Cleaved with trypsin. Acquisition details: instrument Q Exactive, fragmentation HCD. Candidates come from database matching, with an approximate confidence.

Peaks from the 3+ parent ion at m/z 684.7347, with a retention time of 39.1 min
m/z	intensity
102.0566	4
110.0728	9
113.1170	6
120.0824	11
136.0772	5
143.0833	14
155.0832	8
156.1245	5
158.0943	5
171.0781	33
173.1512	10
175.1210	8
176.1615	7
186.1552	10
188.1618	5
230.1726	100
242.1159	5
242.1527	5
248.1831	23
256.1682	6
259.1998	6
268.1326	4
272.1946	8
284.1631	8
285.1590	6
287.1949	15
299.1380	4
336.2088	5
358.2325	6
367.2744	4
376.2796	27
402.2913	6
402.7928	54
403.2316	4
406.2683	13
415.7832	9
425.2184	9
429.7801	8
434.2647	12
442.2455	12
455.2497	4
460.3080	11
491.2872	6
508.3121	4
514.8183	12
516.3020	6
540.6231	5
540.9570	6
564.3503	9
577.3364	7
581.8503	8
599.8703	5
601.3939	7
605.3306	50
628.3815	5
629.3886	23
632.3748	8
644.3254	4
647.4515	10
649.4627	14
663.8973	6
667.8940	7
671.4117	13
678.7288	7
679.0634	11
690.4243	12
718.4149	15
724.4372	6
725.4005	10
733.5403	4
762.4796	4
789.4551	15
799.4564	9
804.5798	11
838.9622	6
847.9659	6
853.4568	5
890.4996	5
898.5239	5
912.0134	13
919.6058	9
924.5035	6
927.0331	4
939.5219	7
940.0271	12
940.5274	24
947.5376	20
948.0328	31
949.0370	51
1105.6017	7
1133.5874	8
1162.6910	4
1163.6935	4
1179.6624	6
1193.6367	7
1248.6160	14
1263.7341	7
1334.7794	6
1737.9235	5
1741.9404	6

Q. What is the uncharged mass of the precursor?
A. 2051.182 Da, from (m/z − 1.00728) × 3.

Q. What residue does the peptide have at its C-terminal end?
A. Lysine, i.e. K.

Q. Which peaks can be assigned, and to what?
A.
376.2796 → y1
733.5403 → y2
367.2744 → y2^2
804.5798 → y3
402.7928 → y3^2
919.6058 → y4
460.3080 → y4^2
1162.6910 → y6
581.8503 → y6^2
1263.7341 → y7
632.3748 → y7^2
1334.7794 → y8
667.8940 → y8^2
724.4372 → y9^2
287.1949 → b1
434.2647 → b2
491.2872 → b3
605.3306 → b4
718.4149 → b5
789.4551 → b6
890.4996 → b7
1133.5874 → b9
1248.6160 → b10
838.9622 → b12^2
259.1998 → a1
406.2683 → a2
577.3364 → a4
690.4243 → a5
1105.6017 → a9
678.7288 → precursor-H2O^3
679.0634 → precursor-NH3^3
285.1590 → internal GNI
102.0566 → E immonium
120.0824 → F immonium
230.1726 → whole tag
1163.6935 → y6 13C

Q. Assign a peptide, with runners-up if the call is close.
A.
1) [+229.1629]-GFGNIATNEDAK[+229.1629]K[+229.1629] | confident